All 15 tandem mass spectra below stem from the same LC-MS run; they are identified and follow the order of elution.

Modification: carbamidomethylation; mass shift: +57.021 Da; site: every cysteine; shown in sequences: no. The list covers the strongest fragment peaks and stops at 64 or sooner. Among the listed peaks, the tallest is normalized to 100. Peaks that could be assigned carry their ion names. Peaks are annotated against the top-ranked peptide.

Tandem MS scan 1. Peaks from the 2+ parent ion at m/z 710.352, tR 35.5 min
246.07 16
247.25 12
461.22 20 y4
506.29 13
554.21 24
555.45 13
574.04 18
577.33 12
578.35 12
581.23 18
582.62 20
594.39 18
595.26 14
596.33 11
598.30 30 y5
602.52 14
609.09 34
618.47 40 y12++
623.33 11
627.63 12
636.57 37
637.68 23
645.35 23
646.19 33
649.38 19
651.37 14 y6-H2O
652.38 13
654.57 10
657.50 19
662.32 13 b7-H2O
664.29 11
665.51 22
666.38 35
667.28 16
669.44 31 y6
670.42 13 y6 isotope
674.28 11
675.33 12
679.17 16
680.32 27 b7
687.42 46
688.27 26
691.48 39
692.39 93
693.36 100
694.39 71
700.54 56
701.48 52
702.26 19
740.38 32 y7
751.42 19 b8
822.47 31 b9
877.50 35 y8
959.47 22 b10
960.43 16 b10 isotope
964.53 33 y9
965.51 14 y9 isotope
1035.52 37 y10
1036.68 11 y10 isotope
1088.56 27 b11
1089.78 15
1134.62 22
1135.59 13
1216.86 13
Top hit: LAAEASHAAHEQGK [99%]

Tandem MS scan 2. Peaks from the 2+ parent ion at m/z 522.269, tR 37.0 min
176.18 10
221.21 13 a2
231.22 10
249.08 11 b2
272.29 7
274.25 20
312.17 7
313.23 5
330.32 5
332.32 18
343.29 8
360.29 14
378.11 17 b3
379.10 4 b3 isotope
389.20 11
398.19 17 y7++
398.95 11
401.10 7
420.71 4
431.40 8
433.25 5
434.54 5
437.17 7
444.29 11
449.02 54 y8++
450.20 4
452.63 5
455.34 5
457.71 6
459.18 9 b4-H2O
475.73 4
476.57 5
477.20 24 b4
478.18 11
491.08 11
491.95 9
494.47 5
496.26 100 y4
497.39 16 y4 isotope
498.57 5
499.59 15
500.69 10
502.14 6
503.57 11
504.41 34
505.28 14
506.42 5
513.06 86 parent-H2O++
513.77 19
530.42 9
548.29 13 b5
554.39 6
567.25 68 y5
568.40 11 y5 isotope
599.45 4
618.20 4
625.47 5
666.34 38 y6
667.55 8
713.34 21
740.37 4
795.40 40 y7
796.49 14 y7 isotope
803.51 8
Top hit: FTEVAPHSR [99%]

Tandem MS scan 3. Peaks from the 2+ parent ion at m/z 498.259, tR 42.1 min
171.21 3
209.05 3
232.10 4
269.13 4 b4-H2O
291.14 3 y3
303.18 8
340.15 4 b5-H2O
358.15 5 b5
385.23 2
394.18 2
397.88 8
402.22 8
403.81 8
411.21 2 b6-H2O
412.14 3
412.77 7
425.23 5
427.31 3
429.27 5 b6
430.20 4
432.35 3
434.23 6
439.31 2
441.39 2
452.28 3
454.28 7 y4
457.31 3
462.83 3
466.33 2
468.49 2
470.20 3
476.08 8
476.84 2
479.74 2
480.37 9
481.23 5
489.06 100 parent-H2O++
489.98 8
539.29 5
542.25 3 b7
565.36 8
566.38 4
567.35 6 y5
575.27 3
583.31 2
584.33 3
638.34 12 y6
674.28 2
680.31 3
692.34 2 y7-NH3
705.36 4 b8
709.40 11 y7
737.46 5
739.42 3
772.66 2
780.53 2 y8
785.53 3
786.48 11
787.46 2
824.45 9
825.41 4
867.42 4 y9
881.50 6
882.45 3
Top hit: GASAAAIYGSK [99%]

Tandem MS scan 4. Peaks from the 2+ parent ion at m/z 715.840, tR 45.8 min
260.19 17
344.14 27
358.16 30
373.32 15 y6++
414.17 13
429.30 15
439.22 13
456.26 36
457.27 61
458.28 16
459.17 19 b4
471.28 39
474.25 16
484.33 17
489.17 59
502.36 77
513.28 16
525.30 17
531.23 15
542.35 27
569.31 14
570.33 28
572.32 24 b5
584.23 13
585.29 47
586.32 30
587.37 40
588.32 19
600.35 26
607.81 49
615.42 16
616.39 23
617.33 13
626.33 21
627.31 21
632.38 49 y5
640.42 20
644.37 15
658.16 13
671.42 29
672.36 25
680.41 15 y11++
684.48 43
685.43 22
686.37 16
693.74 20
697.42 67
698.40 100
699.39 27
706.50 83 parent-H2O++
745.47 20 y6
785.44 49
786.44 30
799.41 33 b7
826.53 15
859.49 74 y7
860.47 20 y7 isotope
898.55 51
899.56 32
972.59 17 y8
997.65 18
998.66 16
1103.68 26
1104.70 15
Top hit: AEEEININEQNK [99%]

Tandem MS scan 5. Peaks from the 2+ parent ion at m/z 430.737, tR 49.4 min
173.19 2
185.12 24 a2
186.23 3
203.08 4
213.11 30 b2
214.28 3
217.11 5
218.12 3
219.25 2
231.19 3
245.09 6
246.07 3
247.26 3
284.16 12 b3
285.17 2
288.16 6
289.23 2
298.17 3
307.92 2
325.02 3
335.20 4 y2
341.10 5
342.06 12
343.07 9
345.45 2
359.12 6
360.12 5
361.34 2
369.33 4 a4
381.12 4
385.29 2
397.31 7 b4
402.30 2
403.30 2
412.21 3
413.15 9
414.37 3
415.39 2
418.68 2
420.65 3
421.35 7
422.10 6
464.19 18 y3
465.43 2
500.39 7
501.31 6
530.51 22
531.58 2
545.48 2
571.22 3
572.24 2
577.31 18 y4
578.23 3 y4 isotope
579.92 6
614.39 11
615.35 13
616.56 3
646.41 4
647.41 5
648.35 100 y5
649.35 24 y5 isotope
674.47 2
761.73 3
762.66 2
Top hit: VLALECR [95%]

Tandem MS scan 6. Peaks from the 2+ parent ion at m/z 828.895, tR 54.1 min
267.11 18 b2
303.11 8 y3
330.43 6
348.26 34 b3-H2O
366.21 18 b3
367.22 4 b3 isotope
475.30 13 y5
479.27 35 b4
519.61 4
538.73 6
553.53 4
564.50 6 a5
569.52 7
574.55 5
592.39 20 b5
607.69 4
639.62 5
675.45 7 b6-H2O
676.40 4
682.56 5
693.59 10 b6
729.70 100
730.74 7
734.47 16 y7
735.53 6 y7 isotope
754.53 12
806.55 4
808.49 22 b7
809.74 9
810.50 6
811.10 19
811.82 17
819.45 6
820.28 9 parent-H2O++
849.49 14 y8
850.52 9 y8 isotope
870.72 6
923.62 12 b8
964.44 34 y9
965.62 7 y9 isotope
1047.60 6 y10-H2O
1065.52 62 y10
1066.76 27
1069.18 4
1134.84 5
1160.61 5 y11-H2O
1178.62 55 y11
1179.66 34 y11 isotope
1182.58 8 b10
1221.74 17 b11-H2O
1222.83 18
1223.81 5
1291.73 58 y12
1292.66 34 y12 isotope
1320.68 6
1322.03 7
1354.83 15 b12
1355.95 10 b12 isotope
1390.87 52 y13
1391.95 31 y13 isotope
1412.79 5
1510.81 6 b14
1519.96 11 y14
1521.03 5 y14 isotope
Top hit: HEVILTDDCVGDGVK [99%]

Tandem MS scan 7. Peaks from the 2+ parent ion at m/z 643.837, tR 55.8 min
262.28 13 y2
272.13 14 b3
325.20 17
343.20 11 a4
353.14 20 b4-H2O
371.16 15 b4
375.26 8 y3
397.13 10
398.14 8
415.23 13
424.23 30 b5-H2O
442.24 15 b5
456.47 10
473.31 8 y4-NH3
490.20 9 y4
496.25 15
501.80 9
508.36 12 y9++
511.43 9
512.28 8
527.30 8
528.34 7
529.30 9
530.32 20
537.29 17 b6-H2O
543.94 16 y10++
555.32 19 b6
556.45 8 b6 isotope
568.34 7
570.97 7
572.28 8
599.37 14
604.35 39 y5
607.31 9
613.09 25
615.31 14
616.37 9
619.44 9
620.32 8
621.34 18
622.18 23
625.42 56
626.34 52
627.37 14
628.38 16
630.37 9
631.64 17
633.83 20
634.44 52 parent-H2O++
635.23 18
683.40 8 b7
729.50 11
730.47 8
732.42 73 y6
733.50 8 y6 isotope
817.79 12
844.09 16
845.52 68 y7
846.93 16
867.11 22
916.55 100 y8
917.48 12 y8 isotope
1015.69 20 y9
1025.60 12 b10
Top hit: EAAVALQNDLSR [99%]

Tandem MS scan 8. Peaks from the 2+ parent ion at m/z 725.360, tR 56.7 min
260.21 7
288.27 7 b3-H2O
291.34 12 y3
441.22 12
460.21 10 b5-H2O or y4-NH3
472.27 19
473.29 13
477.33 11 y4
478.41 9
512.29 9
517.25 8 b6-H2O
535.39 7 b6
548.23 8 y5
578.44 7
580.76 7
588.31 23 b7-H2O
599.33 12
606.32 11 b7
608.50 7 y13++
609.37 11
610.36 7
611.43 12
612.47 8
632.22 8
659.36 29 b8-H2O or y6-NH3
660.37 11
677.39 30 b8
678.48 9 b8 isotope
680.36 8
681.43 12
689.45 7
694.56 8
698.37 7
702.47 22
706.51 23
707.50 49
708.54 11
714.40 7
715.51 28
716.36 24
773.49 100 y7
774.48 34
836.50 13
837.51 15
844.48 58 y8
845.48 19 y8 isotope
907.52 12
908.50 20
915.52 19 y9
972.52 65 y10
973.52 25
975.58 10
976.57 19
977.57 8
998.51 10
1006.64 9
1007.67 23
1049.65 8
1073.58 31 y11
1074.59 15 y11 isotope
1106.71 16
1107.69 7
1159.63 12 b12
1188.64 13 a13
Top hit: FSAATGAAPQAWGSK [99%]

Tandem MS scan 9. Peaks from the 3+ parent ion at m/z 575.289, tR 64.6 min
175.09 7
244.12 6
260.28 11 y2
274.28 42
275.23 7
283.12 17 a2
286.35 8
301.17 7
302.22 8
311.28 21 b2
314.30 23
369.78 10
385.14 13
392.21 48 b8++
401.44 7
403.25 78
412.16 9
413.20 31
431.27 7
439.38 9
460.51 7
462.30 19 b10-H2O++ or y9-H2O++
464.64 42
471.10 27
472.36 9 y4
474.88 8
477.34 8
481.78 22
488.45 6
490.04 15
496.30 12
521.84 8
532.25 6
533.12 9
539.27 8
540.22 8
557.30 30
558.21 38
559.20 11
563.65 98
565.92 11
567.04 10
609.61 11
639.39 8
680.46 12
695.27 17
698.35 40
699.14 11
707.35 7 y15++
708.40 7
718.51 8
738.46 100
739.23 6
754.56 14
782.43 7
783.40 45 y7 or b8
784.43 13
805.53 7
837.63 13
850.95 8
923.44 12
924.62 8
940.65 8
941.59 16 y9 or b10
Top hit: FYTGGTVGGTPVDPDIK [90%]

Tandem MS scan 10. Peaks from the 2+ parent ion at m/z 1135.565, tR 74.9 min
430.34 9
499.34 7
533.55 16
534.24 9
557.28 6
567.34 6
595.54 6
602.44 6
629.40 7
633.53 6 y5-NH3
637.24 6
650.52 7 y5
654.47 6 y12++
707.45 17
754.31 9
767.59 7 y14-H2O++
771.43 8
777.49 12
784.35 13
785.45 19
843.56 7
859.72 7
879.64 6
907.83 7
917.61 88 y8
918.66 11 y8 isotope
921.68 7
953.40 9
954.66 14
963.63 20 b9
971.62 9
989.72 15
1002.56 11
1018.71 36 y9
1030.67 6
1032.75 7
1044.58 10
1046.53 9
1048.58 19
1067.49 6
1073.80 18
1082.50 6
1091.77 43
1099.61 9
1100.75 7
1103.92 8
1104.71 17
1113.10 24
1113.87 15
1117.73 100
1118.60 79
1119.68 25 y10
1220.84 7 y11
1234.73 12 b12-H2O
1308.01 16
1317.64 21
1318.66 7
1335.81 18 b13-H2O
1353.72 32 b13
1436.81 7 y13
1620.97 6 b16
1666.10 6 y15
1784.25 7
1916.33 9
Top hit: AIVASYNDESTTTPGLYQLAR [99%]

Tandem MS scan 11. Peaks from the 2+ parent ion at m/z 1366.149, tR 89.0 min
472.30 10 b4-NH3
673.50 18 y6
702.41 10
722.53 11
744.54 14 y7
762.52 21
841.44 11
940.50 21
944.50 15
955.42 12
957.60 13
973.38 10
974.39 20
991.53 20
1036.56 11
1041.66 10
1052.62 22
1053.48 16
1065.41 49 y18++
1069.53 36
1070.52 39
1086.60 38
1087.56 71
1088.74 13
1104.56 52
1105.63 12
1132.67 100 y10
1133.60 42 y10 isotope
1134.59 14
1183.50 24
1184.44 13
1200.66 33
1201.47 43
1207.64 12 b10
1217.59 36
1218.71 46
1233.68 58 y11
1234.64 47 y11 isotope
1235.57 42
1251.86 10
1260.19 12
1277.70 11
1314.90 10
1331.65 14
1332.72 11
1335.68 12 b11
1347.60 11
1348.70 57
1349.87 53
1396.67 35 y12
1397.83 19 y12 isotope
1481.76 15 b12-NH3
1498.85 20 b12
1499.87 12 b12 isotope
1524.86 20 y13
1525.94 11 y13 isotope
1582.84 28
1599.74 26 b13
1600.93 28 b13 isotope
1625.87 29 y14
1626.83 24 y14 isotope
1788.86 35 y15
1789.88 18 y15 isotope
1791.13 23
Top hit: NVFQNPGWYTQYTPYQAEIAQGR [90%]

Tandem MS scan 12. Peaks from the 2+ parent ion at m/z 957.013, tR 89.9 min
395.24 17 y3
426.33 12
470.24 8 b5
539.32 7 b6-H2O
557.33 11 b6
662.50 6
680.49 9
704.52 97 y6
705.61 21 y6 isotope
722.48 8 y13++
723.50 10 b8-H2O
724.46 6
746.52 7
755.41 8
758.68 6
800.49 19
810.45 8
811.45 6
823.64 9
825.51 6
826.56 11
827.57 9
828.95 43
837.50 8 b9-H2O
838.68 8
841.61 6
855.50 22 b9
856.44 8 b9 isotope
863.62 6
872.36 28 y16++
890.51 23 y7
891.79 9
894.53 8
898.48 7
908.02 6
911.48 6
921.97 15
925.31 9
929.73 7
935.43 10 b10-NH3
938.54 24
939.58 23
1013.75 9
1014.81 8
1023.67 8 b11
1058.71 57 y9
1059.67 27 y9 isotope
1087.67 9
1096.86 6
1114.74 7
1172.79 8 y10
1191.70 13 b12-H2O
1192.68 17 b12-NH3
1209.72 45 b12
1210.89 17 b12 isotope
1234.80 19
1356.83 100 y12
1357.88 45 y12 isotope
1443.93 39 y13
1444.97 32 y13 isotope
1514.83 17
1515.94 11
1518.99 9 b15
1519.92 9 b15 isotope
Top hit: VAEGLSPSNPAWPVITFK [90%]

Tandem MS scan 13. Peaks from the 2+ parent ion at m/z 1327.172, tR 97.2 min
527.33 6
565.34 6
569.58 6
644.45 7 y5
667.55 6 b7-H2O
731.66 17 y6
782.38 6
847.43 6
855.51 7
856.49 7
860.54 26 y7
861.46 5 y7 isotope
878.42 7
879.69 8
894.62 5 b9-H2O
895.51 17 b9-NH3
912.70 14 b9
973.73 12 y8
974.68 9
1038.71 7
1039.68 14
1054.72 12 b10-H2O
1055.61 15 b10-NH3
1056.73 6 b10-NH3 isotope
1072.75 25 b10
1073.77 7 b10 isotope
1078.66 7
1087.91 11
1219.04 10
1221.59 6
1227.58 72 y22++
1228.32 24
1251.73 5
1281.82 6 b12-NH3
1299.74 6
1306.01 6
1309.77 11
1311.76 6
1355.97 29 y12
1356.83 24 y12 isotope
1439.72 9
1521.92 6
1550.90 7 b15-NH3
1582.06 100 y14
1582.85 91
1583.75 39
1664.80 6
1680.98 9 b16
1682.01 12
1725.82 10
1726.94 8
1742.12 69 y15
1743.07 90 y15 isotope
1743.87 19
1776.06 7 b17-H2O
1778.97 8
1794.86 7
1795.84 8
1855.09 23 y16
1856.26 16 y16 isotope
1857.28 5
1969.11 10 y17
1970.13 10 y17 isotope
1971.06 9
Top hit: VTPMNAANLCPEPTALIESLNELR [90%]

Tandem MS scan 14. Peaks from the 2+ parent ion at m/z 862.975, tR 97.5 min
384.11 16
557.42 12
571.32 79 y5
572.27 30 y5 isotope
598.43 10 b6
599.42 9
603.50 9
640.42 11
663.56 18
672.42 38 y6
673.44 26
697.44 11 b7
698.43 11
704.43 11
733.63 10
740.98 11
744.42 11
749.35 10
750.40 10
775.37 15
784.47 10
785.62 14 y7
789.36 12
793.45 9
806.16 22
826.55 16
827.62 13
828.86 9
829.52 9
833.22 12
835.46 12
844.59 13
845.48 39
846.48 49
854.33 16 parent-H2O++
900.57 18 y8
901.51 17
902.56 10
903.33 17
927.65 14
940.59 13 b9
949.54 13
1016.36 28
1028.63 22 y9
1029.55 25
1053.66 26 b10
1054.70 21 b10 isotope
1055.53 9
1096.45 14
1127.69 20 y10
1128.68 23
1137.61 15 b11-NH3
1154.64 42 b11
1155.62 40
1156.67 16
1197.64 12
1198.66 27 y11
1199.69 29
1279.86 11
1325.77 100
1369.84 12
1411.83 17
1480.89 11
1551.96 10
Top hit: GWLGLAVQDLTPDLAR [99%]

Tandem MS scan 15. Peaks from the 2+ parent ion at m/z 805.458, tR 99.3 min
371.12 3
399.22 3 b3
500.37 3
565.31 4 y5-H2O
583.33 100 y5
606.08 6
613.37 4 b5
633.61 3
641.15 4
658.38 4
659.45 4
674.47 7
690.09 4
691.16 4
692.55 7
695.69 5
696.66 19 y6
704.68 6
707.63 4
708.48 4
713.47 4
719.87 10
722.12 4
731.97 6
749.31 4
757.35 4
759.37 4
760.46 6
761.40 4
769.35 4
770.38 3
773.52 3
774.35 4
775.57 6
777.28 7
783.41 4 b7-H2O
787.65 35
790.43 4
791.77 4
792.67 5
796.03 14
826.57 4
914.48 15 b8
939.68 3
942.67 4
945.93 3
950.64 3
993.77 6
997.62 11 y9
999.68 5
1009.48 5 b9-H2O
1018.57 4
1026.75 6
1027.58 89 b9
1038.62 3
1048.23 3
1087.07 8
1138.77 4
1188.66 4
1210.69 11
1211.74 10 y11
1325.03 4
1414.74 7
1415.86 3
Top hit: VWIDVGMLLPPLTR [90%]

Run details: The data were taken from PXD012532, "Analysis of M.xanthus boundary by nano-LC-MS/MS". The origin of the sample is Myxococcus xanthus DK 1622. Proteomics of Myxococcus xanthus colony boundaries formed between wild-type DK1622 and the incompatible immunity mutant ΔMXAN_0049 on agar plates. Cells from the boundary zone are compared with cells from non-boundary interaction zones (DK1622 against DK1622 and ΔMXAN_0049 against ΔMXAN_0049), with three biological replicates each. Digest: trypsin. The measurements used LTQ Orbitrap Velos as the mass spectrometer and CID for fragmentation. Fragment masses are of low resolution, good to about 0.5 m/z.